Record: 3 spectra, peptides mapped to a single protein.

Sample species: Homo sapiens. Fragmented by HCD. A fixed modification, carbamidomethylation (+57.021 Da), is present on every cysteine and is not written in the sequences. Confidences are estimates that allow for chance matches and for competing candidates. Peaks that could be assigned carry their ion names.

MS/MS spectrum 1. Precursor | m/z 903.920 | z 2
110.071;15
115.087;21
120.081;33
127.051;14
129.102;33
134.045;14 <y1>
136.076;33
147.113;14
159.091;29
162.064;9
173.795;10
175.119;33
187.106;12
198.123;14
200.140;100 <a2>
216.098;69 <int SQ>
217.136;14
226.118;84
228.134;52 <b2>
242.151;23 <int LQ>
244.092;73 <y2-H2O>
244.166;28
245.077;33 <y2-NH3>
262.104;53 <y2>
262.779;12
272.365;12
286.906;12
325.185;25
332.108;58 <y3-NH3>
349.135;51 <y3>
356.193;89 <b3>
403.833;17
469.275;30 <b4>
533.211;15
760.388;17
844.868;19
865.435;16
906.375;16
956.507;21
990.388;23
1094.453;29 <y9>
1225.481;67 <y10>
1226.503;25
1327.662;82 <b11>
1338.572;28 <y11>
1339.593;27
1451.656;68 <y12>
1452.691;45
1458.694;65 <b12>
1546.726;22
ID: NLQLLMDRVDEMSQD
P(correct): 99%

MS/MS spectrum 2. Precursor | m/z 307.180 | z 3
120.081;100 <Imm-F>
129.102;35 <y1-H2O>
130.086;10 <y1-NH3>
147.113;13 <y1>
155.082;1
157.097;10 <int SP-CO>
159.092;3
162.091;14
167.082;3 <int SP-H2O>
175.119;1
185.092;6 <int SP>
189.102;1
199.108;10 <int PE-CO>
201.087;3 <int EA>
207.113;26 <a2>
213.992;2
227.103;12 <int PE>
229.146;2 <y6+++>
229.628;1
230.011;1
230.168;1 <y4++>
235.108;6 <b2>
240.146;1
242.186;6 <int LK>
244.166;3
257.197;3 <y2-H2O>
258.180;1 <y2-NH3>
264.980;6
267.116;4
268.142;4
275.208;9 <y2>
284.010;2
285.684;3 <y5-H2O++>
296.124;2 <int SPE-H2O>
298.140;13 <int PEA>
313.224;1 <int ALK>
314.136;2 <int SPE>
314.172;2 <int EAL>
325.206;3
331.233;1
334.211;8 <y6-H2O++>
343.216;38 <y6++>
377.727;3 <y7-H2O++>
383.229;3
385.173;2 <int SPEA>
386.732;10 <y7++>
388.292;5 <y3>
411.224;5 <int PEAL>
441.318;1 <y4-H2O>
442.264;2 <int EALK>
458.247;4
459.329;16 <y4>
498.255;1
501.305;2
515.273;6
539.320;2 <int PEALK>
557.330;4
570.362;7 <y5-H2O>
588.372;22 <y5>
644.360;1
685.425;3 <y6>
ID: FSPEALKK
P(correct): 99%

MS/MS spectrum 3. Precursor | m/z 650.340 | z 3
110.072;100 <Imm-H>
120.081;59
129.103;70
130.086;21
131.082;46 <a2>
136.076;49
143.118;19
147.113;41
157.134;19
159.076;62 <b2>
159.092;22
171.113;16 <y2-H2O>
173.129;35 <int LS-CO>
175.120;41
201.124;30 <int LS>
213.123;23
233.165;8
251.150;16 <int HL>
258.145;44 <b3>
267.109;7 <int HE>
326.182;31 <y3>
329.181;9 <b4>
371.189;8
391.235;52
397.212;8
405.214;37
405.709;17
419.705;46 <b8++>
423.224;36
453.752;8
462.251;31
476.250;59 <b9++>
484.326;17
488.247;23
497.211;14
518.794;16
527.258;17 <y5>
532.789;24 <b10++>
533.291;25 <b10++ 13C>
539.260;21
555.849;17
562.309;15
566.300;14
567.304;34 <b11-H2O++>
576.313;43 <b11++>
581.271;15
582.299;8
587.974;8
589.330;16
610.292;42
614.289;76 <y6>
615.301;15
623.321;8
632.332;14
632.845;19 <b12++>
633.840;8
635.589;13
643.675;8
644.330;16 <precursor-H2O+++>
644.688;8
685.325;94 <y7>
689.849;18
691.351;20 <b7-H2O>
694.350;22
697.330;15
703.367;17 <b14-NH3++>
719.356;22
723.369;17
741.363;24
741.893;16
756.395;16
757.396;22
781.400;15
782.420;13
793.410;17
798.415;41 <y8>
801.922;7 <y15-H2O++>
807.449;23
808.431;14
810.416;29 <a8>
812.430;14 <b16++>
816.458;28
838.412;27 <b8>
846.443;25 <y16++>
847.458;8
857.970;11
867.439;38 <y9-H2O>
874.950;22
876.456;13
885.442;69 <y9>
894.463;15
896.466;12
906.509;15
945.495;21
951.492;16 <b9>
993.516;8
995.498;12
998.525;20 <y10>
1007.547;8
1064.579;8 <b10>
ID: SAVADKHELLSLASSNHLG
P(correct): 99%

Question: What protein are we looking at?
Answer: Eukaryotic translation initiation factor 3 subunit H (EIF3H, O15372).

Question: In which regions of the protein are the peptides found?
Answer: FSPEALKK (182-189), SAVADKHELLSLASSNHLG (222-240), NLQLLMDRVDEMSQD (242-256).

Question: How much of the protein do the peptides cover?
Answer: covered=42; length=352 residues; coverage=12%